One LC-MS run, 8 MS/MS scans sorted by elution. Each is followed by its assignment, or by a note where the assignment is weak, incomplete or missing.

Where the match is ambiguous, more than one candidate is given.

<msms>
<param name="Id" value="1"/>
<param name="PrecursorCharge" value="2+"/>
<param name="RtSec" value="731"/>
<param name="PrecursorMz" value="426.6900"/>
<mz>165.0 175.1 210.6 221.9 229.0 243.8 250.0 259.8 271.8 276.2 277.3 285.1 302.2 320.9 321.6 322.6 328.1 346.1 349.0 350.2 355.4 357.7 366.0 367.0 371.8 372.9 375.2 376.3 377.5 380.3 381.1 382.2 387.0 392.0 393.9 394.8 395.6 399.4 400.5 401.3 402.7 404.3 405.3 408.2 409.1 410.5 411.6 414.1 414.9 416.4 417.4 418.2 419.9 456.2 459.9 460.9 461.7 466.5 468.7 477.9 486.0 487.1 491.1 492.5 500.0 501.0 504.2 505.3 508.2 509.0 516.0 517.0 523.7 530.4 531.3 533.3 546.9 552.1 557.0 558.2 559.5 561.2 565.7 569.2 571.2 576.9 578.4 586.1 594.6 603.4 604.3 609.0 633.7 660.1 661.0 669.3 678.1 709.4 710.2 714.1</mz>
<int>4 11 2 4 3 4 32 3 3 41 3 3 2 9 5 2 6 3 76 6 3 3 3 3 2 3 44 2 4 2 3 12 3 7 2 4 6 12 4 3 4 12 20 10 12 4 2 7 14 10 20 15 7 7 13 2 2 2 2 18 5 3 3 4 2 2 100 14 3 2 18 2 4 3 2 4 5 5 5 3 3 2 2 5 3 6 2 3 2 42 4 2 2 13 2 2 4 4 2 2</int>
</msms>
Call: unknown

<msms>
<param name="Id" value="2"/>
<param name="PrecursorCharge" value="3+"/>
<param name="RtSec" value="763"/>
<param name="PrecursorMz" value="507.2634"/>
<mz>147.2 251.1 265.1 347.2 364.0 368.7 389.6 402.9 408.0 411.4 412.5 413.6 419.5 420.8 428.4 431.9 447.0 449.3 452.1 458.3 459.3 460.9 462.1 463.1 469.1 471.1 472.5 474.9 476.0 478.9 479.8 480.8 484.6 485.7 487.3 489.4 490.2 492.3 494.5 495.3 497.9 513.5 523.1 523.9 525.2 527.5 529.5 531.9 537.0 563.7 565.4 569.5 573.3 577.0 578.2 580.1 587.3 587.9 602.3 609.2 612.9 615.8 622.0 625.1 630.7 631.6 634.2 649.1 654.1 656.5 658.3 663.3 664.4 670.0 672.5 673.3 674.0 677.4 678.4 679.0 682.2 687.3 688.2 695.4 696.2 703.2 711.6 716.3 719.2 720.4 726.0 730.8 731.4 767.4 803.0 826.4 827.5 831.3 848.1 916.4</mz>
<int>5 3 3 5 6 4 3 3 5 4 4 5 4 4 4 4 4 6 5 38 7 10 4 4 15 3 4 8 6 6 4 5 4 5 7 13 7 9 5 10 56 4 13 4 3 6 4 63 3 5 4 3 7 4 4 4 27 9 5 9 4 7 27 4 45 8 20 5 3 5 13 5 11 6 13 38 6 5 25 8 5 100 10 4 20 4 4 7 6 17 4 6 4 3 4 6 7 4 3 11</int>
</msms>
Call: RSVDAERETESLK (prob. 95%)
Mods: none; Formula: C61H106N20O25; Calculated mass: 1518.7638 Da; Intensity explained: 41%; Protein: Ribonuclease R (rnr, A0A2T5IN73); Protein positions: 618-630; Residues the ladder does not order: R1-D4, A5-E6, R7-E10
Fragment annotation:
m/z 147.2: y_1
m/z 347.2: y_3
m/z 531.9: y_9^2
m/z 458.3: b_4
m/z 658.3: b_6
m/z 587.3: b_10^2
m/z 630.7: b_11^2
m/z 687.3: b_12^2
m/z 673.3: y_12-18^2
m/z 622.0: b_11-18^2
m/z 678.4: b_12-18^2
m/z 523.1: b_9^2 or y_9-18^2

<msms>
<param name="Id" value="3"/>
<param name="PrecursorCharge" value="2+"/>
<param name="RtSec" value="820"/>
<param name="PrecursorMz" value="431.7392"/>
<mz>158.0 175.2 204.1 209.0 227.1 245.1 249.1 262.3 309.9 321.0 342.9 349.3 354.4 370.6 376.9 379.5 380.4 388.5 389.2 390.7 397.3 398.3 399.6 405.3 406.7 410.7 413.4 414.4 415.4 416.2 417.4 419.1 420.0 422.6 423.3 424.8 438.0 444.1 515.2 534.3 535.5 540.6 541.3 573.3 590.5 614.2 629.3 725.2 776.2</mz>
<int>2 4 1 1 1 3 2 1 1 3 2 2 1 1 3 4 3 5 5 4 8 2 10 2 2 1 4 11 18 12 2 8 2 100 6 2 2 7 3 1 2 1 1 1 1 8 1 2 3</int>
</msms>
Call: no peptide assigned

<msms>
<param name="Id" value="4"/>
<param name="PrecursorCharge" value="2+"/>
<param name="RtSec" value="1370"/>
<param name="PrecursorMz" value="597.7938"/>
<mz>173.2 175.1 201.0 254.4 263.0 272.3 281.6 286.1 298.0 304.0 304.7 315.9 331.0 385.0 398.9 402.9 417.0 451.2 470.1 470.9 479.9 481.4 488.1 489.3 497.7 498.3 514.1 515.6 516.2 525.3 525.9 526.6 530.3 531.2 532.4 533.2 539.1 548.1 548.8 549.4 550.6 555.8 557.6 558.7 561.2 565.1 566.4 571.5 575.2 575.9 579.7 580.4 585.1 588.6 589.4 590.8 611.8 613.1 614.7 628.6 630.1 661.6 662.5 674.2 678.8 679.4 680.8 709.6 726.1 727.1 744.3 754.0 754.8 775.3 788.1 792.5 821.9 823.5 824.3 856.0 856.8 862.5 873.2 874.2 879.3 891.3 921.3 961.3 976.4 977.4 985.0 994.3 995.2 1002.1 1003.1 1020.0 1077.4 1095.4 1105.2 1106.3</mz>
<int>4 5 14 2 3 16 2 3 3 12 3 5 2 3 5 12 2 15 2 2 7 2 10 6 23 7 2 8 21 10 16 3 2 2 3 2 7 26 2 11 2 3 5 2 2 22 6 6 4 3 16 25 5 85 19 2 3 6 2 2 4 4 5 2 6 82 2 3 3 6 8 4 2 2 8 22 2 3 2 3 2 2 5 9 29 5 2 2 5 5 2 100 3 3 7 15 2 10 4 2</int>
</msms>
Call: VTDSLNNFER (prob. 99%)
Mods: none; Formula: C50H79N15O19; Calculated mass: 1193.5677 Da; Intensity explained: 60%; Protein: site-specific DNA-methyltransferase (adenine-specific) (C8U37_11131, A0A2T5IJE4); Protein positions: 112-121; Residues the ladder does not order: none
Fragment annotation:
m/z 175.1: y_1
m/z 304.0: y_2
m/z 451.2: y_3
m/z 565.1: y_4
m/z 679.4: y_5
m/z 792.5: y_6
m/z 879.3: y_7
m/z 994.3: y_8
m/z 497.7: y_8^2
m/z 1095.4: y_9
m/z 201.0: b_2
m/z 402.9: b_4
m/z 516.2: b_5
m/z 744.3: b_7
m/z 891.3: b_8
m/z 976.4: y_8-18
m/z 977.4: y_8-17
m/z 298.0: b_3-18
m/z 385.0: b_4-18
m/z 613.1: b_6-17
m/z 726.1: b_7-18
m/z 727.1: b_7-17
m/z 873.2: b_8-18
m/z 874.2: b_8-17
m/z 548.1: y_4-17 or y_9^2
m/z 588.6: precursor-18^2
m/z 995.2: y_8 M+1

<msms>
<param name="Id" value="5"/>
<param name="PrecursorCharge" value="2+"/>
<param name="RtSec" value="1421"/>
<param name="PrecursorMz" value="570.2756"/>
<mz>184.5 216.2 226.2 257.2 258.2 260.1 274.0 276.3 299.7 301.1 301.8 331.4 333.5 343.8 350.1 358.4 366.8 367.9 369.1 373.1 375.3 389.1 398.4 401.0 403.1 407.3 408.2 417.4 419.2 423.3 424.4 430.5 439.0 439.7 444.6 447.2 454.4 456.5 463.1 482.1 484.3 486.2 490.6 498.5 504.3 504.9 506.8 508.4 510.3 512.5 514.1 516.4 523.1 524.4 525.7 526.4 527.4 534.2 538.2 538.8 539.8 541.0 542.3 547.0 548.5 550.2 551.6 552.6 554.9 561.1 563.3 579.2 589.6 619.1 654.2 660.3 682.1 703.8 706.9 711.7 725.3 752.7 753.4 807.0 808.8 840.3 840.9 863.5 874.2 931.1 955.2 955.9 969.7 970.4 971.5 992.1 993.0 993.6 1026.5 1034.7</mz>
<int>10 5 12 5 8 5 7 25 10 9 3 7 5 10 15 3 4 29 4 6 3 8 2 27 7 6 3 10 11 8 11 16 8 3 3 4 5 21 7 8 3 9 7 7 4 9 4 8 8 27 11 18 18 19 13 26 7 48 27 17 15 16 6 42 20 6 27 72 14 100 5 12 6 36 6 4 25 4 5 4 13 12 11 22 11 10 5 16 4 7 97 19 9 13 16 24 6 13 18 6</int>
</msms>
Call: LADSYQEWK (prob. 65%)
Fragment annotation:
m/z 753.4: y_5
m/z 840.3: y_6
m/z 955.2: y_7
m/z 1026.5: y_8
m/z 550.2: b_5
m/z 807.0: b_7
m/z 660.3: b_6-18
m/z 561.1: precursor-18^2

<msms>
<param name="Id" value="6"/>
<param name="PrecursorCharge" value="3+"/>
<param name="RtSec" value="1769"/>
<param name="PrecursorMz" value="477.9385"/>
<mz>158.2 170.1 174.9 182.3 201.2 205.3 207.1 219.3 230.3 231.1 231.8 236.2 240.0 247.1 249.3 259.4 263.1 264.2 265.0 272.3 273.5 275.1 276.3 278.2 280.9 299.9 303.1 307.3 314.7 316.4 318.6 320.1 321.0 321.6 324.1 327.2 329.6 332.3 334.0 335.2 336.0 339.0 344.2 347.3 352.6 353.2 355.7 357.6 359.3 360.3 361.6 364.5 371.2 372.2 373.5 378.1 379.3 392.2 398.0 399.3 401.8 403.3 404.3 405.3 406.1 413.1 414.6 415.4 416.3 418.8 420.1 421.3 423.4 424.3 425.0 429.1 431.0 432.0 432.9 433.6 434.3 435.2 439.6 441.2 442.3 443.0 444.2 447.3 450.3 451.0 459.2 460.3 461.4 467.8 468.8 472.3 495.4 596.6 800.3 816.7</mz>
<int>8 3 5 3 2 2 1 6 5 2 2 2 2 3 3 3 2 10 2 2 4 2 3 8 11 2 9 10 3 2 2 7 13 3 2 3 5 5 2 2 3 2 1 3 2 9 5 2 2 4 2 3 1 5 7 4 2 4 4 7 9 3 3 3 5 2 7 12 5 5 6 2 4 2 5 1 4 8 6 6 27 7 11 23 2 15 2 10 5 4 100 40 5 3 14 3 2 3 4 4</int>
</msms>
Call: none found

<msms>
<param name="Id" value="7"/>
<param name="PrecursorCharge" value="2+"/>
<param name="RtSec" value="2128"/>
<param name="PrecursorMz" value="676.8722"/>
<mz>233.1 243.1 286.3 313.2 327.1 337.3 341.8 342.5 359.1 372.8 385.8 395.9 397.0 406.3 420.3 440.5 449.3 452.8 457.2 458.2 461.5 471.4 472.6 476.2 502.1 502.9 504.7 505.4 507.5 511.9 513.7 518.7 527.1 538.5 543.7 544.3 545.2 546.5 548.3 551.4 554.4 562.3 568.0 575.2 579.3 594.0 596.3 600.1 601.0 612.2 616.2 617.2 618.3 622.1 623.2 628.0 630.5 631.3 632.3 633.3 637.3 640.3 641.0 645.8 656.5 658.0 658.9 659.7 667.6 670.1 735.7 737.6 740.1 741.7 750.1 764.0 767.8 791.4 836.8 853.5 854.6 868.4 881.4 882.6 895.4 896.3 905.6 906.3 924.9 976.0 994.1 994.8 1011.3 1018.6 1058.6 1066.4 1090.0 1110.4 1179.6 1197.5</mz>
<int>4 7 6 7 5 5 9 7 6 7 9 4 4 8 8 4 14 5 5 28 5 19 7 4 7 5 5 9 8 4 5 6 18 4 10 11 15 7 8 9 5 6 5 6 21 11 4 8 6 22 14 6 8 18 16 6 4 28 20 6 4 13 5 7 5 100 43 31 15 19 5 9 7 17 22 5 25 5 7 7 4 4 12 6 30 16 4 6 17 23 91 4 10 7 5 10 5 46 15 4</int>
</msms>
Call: LEVDPDLIVPDK (prob. 25%)
Fragment annotation:
m/z 359.1: y_3
m/z 458.2: y_4
m/z 1011.3: y_9
m/z 1110.4: y_10
m/z 243.1: b_2
m/z 457.2: b_4
m/z 895.4: b_8
m/z 994.1: b_9
m/z 341.8: b_3 or y_3-17
m/z 667.6: precursor-18^2

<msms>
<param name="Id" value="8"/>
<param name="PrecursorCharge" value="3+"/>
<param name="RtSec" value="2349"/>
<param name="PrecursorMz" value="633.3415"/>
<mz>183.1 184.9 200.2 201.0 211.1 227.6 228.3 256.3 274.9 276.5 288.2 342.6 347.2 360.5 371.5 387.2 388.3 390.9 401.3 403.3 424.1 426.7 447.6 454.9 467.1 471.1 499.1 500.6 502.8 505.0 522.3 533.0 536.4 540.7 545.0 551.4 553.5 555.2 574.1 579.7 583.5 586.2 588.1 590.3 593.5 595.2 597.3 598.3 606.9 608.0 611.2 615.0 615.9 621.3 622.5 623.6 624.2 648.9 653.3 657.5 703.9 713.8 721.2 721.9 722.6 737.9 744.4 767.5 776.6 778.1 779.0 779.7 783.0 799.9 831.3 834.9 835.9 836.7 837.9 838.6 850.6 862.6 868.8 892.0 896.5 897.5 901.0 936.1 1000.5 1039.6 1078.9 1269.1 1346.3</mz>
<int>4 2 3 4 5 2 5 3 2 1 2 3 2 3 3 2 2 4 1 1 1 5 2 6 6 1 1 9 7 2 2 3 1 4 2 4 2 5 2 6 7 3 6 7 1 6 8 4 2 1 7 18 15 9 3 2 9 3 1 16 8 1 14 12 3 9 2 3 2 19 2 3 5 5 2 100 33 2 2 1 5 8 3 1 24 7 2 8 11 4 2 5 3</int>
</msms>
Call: not identified

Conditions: Organism of origin: Trichococcus patagoniensis. Recorded for this sample: strain: DSM 18806T; material: cells; treatment: growth at 0 °C; extract: French press lysate, in-gel tryptic digest; fraction: gel slice a. The proteins were cleaved with trypsin. Instrument used: LTQ Orbitrap. Fragmentation used: CID. Expect fragment mass errors of up to 0.5 m/z.